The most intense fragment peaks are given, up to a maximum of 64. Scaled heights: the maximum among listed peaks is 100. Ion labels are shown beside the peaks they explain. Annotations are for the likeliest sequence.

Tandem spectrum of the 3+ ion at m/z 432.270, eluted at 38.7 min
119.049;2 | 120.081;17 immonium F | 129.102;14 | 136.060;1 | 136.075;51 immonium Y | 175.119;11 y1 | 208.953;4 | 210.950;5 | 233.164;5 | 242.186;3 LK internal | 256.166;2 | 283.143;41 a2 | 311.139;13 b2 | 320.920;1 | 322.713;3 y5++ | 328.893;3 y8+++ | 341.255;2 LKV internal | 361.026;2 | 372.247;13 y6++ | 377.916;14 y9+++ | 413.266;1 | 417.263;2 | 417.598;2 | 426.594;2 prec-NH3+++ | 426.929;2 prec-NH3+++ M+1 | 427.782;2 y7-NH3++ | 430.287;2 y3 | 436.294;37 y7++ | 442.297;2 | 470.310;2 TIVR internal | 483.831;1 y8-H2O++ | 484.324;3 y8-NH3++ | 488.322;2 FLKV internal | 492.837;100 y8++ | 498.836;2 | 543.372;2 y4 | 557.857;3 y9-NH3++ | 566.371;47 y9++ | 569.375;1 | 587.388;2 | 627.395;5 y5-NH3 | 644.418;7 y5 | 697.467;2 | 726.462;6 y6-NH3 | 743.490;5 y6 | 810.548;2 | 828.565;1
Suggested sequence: YFLKVTIVRR
Assignment confidence: 0.99
Other candidates: n/a
Formula: C62H103N17O13
Monoisotopic mass: 1293.7921 Da
Protein: Vacuolar protein sorting-associated protein 26A (VPS26A, O75436)
Protein positions: 130-139
Measured neutral mass: 1293.788 Da
Order not shown by the fragments: V8-R9

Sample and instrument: Sample source (organism): Homo sapiens. Digestion protease: trypsin. MS2 fragmentation method: HCD.